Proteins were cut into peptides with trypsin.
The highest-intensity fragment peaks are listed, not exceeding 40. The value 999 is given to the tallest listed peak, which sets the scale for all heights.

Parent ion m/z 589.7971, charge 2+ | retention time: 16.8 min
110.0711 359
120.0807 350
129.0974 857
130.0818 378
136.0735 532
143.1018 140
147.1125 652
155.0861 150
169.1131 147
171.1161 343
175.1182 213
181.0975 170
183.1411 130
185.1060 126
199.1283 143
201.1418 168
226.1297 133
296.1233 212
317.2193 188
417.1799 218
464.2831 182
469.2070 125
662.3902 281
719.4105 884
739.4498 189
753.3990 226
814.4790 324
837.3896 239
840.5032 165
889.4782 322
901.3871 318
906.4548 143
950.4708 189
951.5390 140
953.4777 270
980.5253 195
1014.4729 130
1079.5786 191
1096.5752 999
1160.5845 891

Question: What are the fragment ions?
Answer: 147.1125 (y1) | 317.2193 (y3) | 464.2831 (y4) | 662.3902 (y6) | 719.4105 (y7) | 953.4777 (y9) | 889.4782 (y9-CH4SO) | 296.1233 (b3-NH3) | 901.3871 (b9-H2O) | 1014.4729 (b10-H2O) | 120.0807 (Imm-F)

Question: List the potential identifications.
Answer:
  QPSM[Oxidation]GPTFGIK (firm)

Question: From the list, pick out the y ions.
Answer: y1, y3, y4, y6, y7 and y9.

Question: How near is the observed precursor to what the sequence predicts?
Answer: With a calculated m/z of 589.7973, the error comes to -0.4 ppm.

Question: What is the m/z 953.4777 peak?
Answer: The signal at m/z 953.4777 corresponds to y9, namely the last 9 residues (SMGPTFGIK), charge 1+.